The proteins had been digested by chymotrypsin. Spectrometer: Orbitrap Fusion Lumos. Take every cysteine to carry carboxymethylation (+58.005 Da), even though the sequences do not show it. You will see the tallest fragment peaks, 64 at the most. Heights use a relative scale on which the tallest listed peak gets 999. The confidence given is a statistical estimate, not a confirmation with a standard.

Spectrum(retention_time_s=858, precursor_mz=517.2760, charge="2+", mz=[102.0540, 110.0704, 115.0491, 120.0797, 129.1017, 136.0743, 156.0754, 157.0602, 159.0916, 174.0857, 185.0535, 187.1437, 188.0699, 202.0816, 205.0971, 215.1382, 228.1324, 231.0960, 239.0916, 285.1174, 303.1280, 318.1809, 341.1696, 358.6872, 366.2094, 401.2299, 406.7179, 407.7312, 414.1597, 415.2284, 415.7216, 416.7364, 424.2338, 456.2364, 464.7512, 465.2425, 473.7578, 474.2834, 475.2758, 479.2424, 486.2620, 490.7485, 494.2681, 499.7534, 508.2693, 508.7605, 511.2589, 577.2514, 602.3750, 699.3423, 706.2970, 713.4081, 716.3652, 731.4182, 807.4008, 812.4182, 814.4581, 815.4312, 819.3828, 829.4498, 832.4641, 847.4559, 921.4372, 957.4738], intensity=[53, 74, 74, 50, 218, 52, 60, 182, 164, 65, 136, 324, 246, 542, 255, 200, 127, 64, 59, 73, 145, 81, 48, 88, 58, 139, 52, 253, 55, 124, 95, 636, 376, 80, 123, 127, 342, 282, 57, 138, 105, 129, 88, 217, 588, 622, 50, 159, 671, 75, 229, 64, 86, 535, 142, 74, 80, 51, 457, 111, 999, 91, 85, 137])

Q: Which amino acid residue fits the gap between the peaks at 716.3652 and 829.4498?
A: It works out to 113.0846, which fits leucine or isoleucine (L/I) (residue mass 113.0841).

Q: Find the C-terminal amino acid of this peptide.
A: That is tryptophan (W).

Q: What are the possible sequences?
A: SNTEKRLW (confident, 99%)

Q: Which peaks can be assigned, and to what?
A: y6 = 832.4641, y4 = 602.3750, y6(2+) = 416.7364, precursor-NH3(2+) = 508.7605, precursor-H2O(2+) = 508.2693, b2 = 202.0816, y5 = 731.4182, y7(2+) = 473.7578, y3 = 474.2834, y1 = 205.0971, y6-H2O(2+) = 407.7312, imm(W) = 159.0916, b3 = 303.1280, b2-NH3 = 185.0535, y7-NH3(2+) = 465.2425, b7(2+) = 415.2284, y7-H2O(2+) = 464.7512, b7 = 829.4498, b6(2+) = 358.6872, b6 = 716.3652, y2 = 318.1809, y6-H2O = 814.4581, b6-NH3 = 699.3423, b7-NH3 = 812.4182, b3-H2O = 285.1174, a2 = 174.0857, int TE = 231.0960, y5-H2O = 713.4081, y5(2+) = 366.2094, b4-H2O = 414.1597, imm(E) = 102.0540, b7-NH3(2+) = 406.7179, y6-NH3 = 815.4312

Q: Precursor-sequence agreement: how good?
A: Compared with the calculated m/z (517.2749), the error amounts to +2.1 ppm.

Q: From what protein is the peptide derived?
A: Semenogelin-2 (SEMG2, Q02383), residues 160 to 167.

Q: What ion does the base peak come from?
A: What appears at m/z 832.4641 is y6, namely the last 6 residues (TEKRLW), charge 1+.

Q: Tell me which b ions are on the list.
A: b2, b3, b6 and b7.